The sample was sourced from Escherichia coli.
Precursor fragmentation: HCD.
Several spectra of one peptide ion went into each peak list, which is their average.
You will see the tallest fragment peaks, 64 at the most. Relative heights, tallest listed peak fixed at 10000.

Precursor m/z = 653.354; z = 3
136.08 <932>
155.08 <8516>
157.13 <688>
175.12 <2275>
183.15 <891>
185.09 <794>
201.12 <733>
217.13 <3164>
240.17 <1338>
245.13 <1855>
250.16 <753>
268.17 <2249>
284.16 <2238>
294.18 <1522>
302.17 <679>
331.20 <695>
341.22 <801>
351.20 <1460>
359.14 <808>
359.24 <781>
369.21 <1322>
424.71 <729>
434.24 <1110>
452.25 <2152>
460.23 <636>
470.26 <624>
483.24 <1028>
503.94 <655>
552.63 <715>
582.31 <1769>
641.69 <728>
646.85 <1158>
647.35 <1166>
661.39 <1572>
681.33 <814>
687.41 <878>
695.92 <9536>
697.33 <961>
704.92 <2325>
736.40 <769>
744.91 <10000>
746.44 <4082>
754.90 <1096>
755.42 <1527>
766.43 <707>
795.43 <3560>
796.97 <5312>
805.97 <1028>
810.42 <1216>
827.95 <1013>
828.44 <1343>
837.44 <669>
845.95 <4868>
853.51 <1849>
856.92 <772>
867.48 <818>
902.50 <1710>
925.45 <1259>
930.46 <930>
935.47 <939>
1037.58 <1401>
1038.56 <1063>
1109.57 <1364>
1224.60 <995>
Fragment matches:
175.12,y1
359.24,y3
646.85,y12(2+)
744.91,y14(2+)
795.43,y15(2+)
845.95,y16(2+)
902.50,y17(2+)
155.08,b2
268.17,b3
369.21,b4
470.26,b5
837.44,b10
736.40,y14-NH3(2+)
250.16,b3-H2O
351.20,b4-H2O
452.25,b5-H2O
240.17,a3
341.22,a4
647.35,precursor-H2O(3+)
Peptide matches: {"GPLTTPVGGGIRS[Sulfo]LNVALR": 0.90}
Mods: sulfation on S13
Calculated mass: 1957.0415 Da
Share of listed intensity explained: 41%
Bond coverage: 8 of 18
Source protein: Isocitrate dehydrogenase [NADP] (icd, P08200)
Position in protein: 101-119
Protein's organism: Escherichia coli
Order not fixed by the main ion series: G1-P2, P6-V7, I11-V16, A17-L18